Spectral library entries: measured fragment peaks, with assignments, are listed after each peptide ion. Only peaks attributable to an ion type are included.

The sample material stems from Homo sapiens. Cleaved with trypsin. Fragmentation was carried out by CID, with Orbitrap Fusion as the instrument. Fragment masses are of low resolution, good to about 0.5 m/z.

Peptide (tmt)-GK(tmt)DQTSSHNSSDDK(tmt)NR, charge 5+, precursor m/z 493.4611
434.18 / 40 <b(8)+++> | 472.03 / 44 <b(9)+++> | 581.90 / 44 <b(7)++>
582.92 / 100 <y(8)++> | 650.50 / 9 <b(8)++> | 651.44 / 13 <y(9)++>
Probability: 0.90